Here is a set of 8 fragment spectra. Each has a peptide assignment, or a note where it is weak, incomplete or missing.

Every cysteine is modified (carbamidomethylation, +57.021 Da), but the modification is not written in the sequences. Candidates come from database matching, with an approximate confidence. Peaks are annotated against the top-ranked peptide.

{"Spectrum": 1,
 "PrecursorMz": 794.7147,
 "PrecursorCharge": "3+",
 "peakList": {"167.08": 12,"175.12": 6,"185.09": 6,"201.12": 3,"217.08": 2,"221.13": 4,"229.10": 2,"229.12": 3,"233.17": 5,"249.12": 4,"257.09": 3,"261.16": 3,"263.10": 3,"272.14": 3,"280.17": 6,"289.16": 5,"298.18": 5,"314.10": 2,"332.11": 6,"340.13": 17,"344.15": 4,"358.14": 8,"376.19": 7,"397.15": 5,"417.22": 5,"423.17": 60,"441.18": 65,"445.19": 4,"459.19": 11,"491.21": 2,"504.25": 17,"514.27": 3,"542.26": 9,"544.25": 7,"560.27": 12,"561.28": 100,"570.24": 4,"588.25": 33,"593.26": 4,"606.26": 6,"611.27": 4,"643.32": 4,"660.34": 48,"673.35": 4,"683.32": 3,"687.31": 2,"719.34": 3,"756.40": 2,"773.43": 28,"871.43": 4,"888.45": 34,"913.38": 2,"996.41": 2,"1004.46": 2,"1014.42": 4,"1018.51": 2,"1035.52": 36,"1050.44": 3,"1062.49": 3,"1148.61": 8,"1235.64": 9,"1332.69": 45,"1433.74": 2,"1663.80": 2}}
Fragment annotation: none made
Sequence: no confident match
Precursor neutral mass: 2381.122 Da

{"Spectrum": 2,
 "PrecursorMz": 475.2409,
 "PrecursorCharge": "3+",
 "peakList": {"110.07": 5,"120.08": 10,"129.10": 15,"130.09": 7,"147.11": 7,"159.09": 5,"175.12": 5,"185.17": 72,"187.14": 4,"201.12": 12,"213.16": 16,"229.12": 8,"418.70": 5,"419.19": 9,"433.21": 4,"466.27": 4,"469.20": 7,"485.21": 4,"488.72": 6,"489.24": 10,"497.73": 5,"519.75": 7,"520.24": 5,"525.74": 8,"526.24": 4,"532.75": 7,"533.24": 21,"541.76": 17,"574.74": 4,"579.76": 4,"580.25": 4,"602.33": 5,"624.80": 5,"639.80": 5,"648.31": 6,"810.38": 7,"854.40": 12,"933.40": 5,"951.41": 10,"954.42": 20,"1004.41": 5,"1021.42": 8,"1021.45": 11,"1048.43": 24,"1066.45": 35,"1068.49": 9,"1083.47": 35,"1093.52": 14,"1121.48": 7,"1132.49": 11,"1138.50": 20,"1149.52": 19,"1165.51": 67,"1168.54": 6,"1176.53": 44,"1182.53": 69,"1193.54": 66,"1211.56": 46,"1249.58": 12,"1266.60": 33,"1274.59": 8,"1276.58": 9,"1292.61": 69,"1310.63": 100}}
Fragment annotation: none made
Sequence: unidentified
Precursor neutral mass: 1422.701 Da

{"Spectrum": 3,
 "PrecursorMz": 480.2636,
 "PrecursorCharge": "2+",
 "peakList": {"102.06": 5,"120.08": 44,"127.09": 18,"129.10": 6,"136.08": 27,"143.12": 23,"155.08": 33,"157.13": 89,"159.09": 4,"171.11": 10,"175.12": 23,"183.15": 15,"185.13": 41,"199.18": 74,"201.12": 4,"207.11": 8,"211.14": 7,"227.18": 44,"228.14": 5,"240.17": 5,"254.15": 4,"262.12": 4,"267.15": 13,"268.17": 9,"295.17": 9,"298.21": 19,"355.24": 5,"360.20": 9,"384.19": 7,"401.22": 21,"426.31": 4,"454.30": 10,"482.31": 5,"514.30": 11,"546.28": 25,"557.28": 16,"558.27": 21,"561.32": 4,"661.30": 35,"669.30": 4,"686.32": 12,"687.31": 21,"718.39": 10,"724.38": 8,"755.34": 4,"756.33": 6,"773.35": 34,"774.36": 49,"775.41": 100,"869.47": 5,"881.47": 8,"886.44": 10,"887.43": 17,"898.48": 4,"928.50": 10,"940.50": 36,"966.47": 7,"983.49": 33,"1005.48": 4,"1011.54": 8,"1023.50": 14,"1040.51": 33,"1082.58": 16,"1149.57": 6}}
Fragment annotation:
m/z 175.12: y1+ +R
m/z 360.20: y3+ +NA
m/z 546.28: y4+ +W
m/z 661.30: y5+ +D
m/z 185.13: b2+ +AL
m/z 298.21: b3+ +I
m/z 869.47: y7-H2O+
m/z 157.13: a2+
m/z 159.09: W immonium
Sequence: ALIDWNAR at M+1 [0.45] or ALSNITNAR [0.10]
Precursor neutral mass: 958.513 Da (M+1 peak)

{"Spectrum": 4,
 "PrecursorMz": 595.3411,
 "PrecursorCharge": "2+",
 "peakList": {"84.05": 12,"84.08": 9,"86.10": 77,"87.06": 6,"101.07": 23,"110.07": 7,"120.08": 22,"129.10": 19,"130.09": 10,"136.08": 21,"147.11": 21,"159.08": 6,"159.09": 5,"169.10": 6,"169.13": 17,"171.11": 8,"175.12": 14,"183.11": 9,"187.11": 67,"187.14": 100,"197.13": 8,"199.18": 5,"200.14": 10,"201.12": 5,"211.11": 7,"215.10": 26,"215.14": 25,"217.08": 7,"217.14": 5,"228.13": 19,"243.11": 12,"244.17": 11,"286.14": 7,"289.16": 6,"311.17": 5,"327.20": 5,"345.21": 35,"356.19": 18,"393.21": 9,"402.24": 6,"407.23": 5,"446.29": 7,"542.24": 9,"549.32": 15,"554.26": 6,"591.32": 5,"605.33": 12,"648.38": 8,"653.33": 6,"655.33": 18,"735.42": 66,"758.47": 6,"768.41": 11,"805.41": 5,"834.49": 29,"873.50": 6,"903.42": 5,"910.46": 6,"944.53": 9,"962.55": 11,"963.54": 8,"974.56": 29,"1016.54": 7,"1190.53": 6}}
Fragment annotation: none made
Sequence: no peptide assigned
Precursor neutral mass: 1188.668 Da

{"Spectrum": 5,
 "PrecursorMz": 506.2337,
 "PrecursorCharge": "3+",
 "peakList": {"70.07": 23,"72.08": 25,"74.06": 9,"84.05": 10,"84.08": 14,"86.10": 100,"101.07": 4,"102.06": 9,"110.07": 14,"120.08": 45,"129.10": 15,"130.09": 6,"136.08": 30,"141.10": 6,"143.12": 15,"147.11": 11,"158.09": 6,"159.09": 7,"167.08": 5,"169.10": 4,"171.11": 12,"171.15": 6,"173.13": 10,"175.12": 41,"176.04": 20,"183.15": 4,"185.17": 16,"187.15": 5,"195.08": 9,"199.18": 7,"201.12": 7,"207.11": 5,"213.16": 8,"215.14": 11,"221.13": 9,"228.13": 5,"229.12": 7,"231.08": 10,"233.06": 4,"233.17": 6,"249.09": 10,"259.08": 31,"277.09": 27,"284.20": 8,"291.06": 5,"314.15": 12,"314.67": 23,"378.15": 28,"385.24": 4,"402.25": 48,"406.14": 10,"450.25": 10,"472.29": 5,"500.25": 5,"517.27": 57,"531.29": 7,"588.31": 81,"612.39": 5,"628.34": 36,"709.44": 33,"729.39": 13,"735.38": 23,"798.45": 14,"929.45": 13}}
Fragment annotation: none made
Sequence: no reliable match
Precursor neutral mass: 1515.679 Da

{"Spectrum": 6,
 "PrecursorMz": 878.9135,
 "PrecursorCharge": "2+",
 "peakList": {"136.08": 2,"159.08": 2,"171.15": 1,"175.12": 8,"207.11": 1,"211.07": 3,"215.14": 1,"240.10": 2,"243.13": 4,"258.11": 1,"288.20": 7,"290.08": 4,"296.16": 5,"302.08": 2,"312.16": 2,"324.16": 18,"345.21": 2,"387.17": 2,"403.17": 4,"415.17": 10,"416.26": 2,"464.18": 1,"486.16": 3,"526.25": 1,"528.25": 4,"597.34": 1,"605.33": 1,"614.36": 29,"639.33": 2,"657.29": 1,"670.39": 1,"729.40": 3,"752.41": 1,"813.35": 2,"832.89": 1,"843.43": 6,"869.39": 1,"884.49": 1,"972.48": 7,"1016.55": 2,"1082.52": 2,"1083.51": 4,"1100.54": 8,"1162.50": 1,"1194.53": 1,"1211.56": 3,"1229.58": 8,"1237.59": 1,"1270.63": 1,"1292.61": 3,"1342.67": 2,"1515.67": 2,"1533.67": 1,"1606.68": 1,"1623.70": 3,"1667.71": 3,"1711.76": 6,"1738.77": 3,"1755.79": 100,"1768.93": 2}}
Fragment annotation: none made
Sequence: not identified
Precursor neutral mass: 1755.812 Da

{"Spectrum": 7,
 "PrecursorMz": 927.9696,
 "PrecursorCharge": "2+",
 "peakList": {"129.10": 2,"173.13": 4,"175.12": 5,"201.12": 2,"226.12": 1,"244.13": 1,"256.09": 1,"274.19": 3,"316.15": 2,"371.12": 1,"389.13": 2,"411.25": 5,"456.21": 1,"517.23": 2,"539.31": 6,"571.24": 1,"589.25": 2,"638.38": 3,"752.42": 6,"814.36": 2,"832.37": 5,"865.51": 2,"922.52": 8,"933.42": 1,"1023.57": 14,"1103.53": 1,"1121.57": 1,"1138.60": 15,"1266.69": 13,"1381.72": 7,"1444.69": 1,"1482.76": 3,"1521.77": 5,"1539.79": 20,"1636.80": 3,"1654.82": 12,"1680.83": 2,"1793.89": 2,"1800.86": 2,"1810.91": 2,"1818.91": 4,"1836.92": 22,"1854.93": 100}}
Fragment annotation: none made
Sequence: unidentified
Precursor neutral mass: 1853.925 Da

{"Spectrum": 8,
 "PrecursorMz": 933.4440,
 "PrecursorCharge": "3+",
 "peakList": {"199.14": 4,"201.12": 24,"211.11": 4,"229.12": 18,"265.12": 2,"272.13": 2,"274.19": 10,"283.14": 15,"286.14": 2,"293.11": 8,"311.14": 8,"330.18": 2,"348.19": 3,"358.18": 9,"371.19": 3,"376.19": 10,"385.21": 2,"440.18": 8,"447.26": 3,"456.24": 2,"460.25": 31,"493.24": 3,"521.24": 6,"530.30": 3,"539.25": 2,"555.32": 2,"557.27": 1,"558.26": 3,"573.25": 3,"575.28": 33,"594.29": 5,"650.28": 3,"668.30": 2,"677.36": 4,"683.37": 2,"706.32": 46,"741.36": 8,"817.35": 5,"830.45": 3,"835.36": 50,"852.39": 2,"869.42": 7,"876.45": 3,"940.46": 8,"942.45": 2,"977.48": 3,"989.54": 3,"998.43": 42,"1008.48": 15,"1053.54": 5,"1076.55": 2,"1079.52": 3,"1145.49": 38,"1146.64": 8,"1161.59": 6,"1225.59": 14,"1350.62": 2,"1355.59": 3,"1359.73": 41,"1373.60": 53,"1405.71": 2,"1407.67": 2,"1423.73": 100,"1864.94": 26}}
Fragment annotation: none made
Sequence: unidentified
Precursor neutral mass: 2797.310 Da

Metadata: The origin of the sample is Sordaria macrospora. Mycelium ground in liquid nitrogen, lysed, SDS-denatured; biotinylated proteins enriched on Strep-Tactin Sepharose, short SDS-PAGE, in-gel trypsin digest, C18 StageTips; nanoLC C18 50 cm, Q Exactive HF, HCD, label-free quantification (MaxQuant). Peptides were produced with trypsin as the protease. The data come from Q Exactive HF. Fragments with a clear isotope pattern were recalculated as singly charged ions.